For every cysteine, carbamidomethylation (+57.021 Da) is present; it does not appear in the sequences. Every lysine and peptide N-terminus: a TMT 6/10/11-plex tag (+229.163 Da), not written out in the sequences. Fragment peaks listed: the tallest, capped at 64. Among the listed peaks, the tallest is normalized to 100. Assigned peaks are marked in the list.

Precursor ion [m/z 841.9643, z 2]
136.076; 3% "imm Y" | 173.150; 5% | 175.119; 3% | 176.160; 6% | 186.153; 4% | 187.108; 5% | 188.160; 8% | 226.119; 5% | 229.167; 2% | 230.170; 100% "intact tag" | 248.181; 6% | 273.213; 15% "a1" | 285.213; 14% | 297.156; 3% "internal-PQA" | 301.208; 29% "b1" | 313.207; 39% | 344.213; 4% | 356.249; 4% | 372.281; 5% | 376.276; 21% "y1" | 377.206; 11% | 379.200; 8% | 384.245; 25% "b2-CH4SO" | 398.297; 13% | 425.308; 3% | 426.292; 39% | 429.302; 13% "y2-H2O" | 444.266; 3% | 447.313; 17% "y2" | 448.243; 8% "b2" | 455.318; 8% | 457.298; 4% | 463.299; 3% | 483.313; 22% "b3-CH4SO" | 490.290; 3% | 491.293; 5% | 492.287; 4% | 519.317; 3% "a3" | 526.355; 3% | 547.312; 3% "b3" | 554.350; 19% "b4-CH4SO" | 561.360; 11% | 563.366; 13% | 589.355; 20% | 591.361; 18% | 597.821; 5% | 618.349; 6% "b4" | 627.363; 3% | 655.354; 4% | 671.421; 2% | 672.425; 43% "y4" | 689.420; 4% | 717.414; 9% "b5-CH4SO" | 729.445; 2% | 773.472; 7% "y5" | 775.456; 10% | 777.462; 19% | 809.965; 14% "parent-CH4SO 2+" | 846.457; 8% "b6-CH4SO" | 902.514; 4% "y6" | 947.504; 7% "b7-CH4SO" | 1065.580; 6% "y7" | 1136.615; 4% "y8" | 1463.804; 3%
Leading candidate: AM(ox)VAYETPQAK (secure)
Mods: oxidation on M2; Monoisotopic mass: 1681.9115 Da; Precursor mass error: +1.5 ppm; Explained intensity: 54%; Taxon: Emiliania huxleyi; Stretches of unproven order: P8-Q9

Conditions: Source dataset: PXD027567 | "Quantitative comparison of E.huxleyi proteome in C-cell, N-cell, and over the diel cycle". Organism: Emiliania huxleyi. The proteins underwent trypsin digestion. Tandem mass spectra were obtained on Q Exactive HF by means of HCD fragmentation.